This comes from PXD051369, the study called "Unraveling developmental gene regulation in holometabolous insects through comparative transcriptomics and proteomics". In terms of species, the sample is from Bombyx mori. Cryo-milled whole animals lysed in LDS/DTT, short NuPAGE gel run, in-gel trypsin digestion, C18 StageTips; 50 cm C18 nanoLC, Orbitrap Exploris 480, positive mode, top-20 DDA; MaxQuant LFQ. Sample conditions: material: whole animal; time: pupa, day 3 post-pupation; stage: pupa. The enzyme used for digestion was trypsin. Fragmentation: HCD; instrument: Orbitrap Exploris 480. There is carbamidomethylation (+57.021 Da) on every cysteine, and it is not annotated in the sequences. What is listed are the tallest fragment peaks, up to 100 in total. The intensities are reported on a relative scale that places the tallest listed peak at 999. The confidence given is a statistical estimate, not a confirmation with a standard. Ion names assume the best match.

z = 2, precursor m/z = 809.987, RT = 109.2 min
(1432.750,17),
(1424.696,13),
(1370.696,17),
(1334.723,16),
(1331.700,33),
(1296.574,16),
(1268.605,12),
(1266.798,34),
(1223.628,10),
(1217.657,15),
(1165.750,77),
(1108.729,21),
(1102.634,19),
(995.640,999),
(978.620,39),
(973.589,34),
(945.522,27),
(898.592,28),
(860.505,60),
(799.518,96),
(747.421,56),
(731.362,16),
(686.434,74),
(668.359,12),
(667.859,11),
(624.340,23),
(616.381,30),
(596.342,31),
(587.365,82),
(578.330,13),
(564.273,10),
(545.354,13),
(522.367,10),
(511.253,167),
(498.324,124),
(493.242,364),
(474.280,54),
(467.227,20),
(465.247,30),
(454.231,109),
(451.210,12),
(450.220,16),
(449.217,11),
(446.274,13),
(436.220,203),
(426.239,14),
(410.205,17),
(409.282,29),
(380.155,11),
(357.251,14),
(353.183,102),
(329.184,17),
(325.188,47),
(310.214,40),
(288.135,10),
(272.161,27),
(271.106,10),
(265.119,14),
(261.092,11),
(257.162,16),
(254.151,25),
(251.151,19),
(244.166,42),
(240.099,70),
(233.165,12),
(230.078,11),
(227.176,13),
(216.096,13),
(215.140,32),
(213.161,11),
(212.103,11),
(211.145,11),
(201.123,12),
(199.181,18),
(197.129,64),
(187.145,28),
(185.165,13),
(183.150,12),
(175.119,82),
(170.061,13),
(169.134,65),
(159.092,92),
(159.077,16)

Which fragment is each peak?
159.077 -> int. TG; 169.134 -> int. PV-CO; 175.119 -> y1; 183.150 -> int. IP-CO; 185.165 -> int. VL-CO; 187.145 -> int. LT-CO; 197.129 -> int. PV; 211.145 -> int. IP; 212.103 -> a2; 213.161 -> int. VL; 215.140 -> int. LT; 240.099 -> b2; 254.151 -> int. LTG-H2O; 272.161 -> int. LTG; 310.214 -> int. IPV; 325.188 -> a3; 353.183 -> b3; 409.282 -> int. PVLV; 426.239 -> a4; 436.220 -> b4-H2O; 454.231 -> b4; 474.280 -> y4; 493.242 -> b5-H2O; 498.324 -> y9²⁺; 511.253 -> b5; 522.367 -> int. PVLVL; 587.365 -> y5; 596.342 -> a6; 624.340 -> b6; 686.434 -> y6; 799.518 -> y7; 898.592 -> y8; 978.620 -> y9-NH3; 995.640 -> y9; 1108.729 -> y10; 1165.750 -> y11; 1266.798 -> y12

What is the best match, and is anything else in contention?
(-17.03)-QQLTGIPVLVLGNKR
Confidence: near certain
Other contenders: none close

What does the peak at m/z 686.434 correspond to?
m/z 686.434 = y6; the last 6 residues (VLGNKR), charge 1+.

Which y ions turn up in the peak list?
y1, y4, y5, y6, y7, y8, y9, y10, y11 and y12.

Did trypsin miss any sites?
The sequence shows 1: after K14.